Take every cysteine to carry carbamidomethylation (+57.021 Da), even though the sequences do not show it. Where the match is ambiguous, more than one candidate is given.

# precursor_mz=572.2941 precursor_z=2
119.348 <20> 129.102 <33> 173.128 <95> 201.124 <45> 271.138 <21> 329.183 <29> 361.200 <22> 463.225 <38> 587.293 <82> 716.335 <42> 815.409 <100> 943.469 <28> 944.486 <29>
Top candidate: SLQVEPEWR
Match probability: 99%
PTMs: none
Theoretical neutral mass: 1142.5720 Da
Mass error: +1.4 ppm
Matched intensity: 76%
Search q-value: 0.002
Source protein: Helicase MOV-10 (MOV10, Q9HCE1)
Residues: 992-1000
Organism: Homo sapiens
Cleavage: one end was not made by the enzyme
Order not fixed by the main ion series: S1-L2, P6-E7, W8-R9
Assigned peaks: 173.13 (a2) | 201.12 (b2) | 329.18 (b3) | 361.20 (y2) | 587.29 (y4) | 716.34 (y5) | 815.41 (y6) | 943.47 (y7)

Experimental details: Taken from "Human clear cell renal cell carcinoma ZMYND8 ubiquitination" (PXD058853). The sample analysed here came from Homo sapiens. Conditions of this sample: strain: HEK293T; material: cell lysate immunoprecipitate; genotype: overexpression of tagged ZMYND8, ubiquitin and SPOP. Proteins were digested with trypsin. Which instrument? LTQ Orbitrap Elite. Fragments with a clear isotope pattern were recalculated as singly charged ions.